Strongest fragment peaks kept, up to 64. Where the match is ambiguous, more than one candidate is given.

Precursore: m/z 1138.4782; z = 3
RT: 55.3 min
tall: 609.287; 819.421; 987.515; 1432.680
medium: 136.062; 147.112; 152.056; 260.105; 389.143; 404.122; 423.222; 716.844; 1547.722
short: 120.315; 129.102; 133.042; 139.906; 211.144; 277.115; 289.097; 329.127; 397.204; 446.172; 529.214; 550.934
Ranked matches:
1. VC(+57.02)ELDENNTPM(+15.99)C(+57.02)VC(+57.02)QDPTSC(+57.02)PAPIGEFEK, probability 90%
Modifications: carbamidomethylation on C2, oxidation on M11, carbamidomethylation on C12, carbamidomethylation on C14 and carbamidomethylation on C20; Elemental formula: C139H217N37O53S5; Calculated mass: 3412.4026 Da; Matched intensity: 89%; From protein: SPARC (SPARC, P09486); Residues: 82-110; Stretches of unproven order: V1-C2, L4-Q15, P17-C20, P21-A22, P23-I24, G25-E26, F27-E28
Explained peaks: 129.102 = y1-H2O, 133.042 = imm C(cam), 147.112 = y1, 211.144 = internal-PI, 260.105 = b2, 277.115 = internal-EF, 289.097 = internal-C(+57.02)Q, 329.127 = internal-C(+57.02)PA, 389.143 = b3, 404.122 = internal-C(+57.02)QD, 423.222 = y3, 446.172 = internal-PTSC(+57.02), 609.287 = y5, 716.844 = y13^2, 819.421 = y7, 987.515 = y9, 1432.680 = y13, 1547.722 = y14

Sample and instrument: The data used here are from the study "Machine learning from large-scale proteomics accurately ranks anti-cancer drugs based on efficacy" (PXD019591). Origin (species): Homo sapiens. Recorded for this sample: material: cancer cell line. Protease used: trypsin. Spectrometer: Q Exactive Plus.